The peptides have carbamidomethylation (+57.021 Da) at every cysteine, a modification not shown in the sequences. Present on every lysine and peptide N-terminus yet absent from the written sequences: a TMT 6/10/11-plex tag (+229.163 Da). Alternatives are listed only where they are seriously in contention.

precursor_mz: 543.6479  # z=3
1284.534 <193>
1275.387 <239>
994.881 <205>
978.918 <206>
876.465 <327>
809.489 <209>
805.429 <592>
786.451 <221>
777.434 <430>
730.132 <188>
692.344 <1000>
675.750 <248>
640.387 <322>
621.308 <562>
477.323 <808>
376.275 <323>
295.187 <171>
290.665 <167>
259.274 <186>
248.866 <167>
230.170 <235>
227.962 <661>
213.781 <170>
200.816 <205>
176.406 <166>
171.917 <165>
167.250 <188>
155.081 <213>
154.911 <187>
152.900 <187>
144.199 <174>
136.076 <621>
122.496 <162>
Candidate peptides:
#1 FDEAIALYTK | 0.99
Modified residues: only the fixed ones; Cleavages seen: 7 of 9; From protein: Hsc70-interacting protein 2 (HIP-R, Q86DS1); Protein's organism: Drosophila melanogaster; Neutral mass: 1627.922 Da; Residues whose order the peaks leave open: F1-E3
Matched peaks:
imm Y	136.076
cleaved tag	230.170
y1	376.275
y2	477.323
b3	621.308
y3	640.387
b4	692.344
a5	777.434
b5	805.429
b6	876.465

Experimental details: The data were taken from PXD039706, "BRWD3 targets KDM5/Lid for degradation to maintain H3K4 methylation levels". The sample material stems from Drosophila melanogaster. Conditions of this sample: material: embryos; time: 18-24 h after egg laying; extract: anti-HA immunoprecipitation; mixed conditions: BRWD3-HA IP and Oregon-R control IP, 3 replicates each. Protein cleavage by trypsin. Spectra were acquired by HCD fragmentation; the instrument was Orbitrap Fusion.